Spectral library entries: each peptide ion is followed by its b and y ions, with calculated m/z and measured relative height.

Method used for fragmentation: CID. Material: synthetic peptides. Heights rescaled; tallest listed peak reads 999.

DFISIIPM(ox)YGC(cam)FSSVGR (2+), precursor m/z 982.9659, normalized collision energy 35
(1276.54 999) "y11"
(1389.63 174) "y12"
(689.39 128) "b6"
(576.30 61) "b5"
(638.78 49) "y11²⁺"
(869.39 44) "y8"
(695.32 28) "y12²⁺"
(795.38 28) "y14²⁺"
(1096.54 21) "b9"
(1032.46 21) "y9"
(1733.79 20) "b15"
(376.19 19) "b3"
(851.92 17) "y15²⁺"
(463.22 15) "b4"
(1589.75 14) "y14"
(1460.66 14) "b12"
(933.48 12) "b8"
(1502.71 12) "y13"
(652.34 12) "y6"
(1179.49 12) "y10"
(812.37 11) "y7"
(505.27 8) "y5"
(1547.69 8) "b13"
(418.24 7) "y4"
(331.21 7) "y3"
(1313.59 7) "b11"
(1153.56 6) "b10"
(1790.81 5) "b16"
(1634.72 4) "b14"
(786.44 4) "b7"
(925.45 3) "y16²⁺"
(751.86 3) "y13²⁺"
(590.25 1) "y10²⁺"
(435.20 1) "y8²⁺"
(516.73 1) "y9²⁺"
(1702.83 1) "y15"

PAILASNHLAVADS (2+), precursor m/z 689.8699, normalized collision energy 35
(637.35 999) "b13²⁺"
(544.32 551) "b11²⁺"
(988.56 420) "b10"
(579.84 360) "b12²⁺"
(1087.63 350) "b11"
(494.78 270) "b10²⁺"
(913.44 134) "y9"
(984.47 117) "y10"
(917.52 91) "b9"
(391.18 81) "y4"
(1158.66 80) "b12"
(1097.56 78) "y11"
(282.18 70) "b3"
(466.30 67) "b5"
(459.26 52) "b9²⁺"
(804.44 48) "b8"
(395.27 48) "b4"
(292.11 40) "y3"
(1210.64 32) "y12"
(826.41 30) "y8"
(221.08 24) "y2"
(553.33 21) "b6"
(575.30 21) "y6"
(462.22 18) "y5"
(712.36 13) "y7"
(667.38 12) "b7"
(402.72 11) "b8²⁺"
(605.82 8) "y12²⁺"
(1281.68 5) "y13"
(549.28 4) "y11²⁺"
(1273.69 3) "b13"
(641.34 2) "y13²⁺"
(356.68 1) "y7²⁺"
(492.74 1) "y10²⁺"
(457.22 1) "y9²⁺"

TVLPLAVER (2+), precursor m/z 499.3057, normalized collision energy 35
(684.40 999) "y6"
(797.49 635) "y7"
(399.25 420) "y7²⁺"
(201.12 379) "b2"
(314.21 318) "b3"
(342.71 101) "y6²⁺"
(474.27 36) "y4"
(403.23 31) "y3"
(595.38 28) "b6"
(304.16 27) "y2"
(587.35 26) "y5"
(823.49 25) "b8"
(694.45 24) "b7"
(175.12 19) "y1"
(524.34 16) "b5"
(448.78 14) "y8²⁺"
(411.26 10) "b4"
(896.56 2) "y8"
(294.18 1) "y5²⁺"

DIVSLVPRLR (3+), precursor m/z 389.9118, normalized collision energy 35
(470.31 999) "y8²⁺"
(420.77 217) "y7²⁺"
(229.12 132) "b2"
(328.19 26) "b3"
(377.26 15) "y6²⁺"
(320.72 13) "y5²⁺"
(415.22 3) "b4"
(271.18 3) "y4²⁺"
(528.30 1) "b5"
(175.12 1) "y1"
(627.37 1) "b6"
(440.77 1) "b8²⁺"
(541.36 1) "y4"
(288.20 1) "y2"
(444.30 1) "y3"
(222.66 1) "y3²⁺"
(840.54 1) "y7"
(640.43 1) "y5"

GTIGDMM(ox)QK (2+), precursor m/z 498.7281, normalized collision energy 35
(419.69 999) "y7²⁺"
(725.30 768) "y6"
(668.27 165) "y5"
(838.38 124) "y7"
(553.25 109) "y4"
(850.34 84) "b8"
(422.21 74) "y3"
(470.22 65) "y8²⁺"
(329.18 56) "b4"
(444.21 51) "b5"
(575.25 37) "b6"
(722.28 36) "b7"
(275.17 35) "y2"
(147.11 25) "y1"
(272.16 24) "b3"
(159.08 18) "b2"
(277.13 2) "y4²⁺"
(334.64 1) "y5²⁺"
(939.43 1) "y8"

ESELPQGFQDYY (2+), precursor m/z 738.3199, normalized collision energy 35
(1017.43 999) "y8"
(459.21 280) "b4"
(888.41 241) "b8"
(684.32 201) "b6"
(588.23 200) "y4"
(792.32 128) "y6"
(1294.56 120) "b11"
(346.12 115) "b3"
(1131.50 103) "b10"
(1016.47 100) "b9"
(460.17 75) "y3"
(1130.52 40) "y9"
(345.14 40) "y2"
(920.38 17) "y7"
(556.26 16) "b5"
(217.08 6) "b2"
(1259.56 1) "y10"
(741.34 1) "b7"
(1346.59 1) "y11"
(735.30 1) "y5"

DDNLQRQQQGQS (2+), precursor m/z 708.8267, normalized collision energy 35
(656.31 999) "b11²⁺"
(998.47 367) "b8"
(1126.52 340) "b9"
(870.41 201) "b7"
(831.41 186) "y7"
(563.77 147) "b9²⁺"
(742.35 136) "b6"
(675.31 124) "y6"
(651.31 115) "y11²⁺"
(419.19 97) "y4"
(959.47 90) "y8"
(586.25 85) "b5"
(592.28 83) "b10²⁺"
(547.25 79) "y5"
(1183.55 79) "b10"
(458.19 77) "b4"
(593.80 60) "y10²⁺"
(291.13 40) "y3"
(345.10 33) "b3"
(1072.55 21) "y9"
(499.74 19) "b8²⁺"
(536.78 12) "y9²⁺"
(234.11 9) "y2"
(231.06 3) "b2"
(1186.59 1) "y10"

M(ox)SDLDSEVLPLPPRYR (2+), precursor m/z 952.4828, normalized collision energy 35
(663.88 999) "y11²⁺"
(777.94 633) "y13²⁺"
(898.53 300) "y7"
(688.39 136) "y5"
(555.84 101) "y9²⁺"
(835.45 80) "y14²⁺"
(878.97 71) "y15²⁺"
(1011.61 54) "y8"
(1110.68 50) "y9"
(893.36 44) "b8"
(865.43 41) "b15²⁺"
(1326.75 36) "y11"
(721.39 36) "y12²⁺"
(1006.44 32) "b9"
(1729.85 29) "b15"
(794.29 28) "b7"
(1216.58 26) "b11"
(578.21 26) "b5"
(665.24 25) "b6"
(801.47 24) "y6"
(1103.49 24) "b10"
(591.34 20) "y4"
(506.31 20) "y8²⁺"
(1756.92 20) "y15"
(463.19 14) "b4"
(338.18 13) "y2"
(1313.63 12) "b12"
(1441.78 11) "y12"
(620.36 11) "y10²⁺"
(1239.72 10) "y10"
(1566.78 10) "b14"
(494.28 10) "y3"
(350.10 4) "b3"
(1410.68 4) "b13"
(1669.89 1) "y14"

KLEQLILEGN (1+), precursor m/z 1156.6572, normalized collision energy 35
(967.58 999) "b8"
(838.54 475) "b7"
(725.46 430) "b6"
(1024.60 345) "b9"
(612.37 105) "b5"
(371.23 36) "b3"
(786.44 32) "y7"
(499.29 22) "b4"
(915.48 13) "y8"
(1028.56 12) "y9"
(432.21 7) "y4"
(658.38 6) "y6"
(545.29 5) "y5"

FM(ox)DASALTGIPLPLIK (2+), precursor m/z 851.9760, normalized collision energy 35
(680.47 999) "y6"
(951.62 362) "y9"
(1023.48 334) "b10"
(470.33 246) "y4"
(1064.71 192) "y10"
(1233.62 118) "b12"
(752.33 116) "b7"
(793.55 105) "y7"
(1222.78 96) "y12"
(1135.74 93) "y11"
(1408.84 63) "y14"
(910.40 45) "b9"
(639.24 44) "b6"
(1556.84 38) "b15"
(481.18 34) "b4"
(410.14 26) "b3"
(568.21 22) "b5"
(568.38 22) "y11²⁺"
(1293.81 20) "y13"
(1443.76 15) "b14"
(295.11 14) "b2"
(260.20 10) "y2"
(583.42 9) "y5"
(1120.53 6) "b11"
(373.28 6) "y3"
(778.44 5) "y15²⁺"
(647.41 5) "y13²⁺"
(1330.67 3) "b13"
(476.32 1) "y9²⁺"
(1555.88 1) "y15"
(850.58 1) "y8"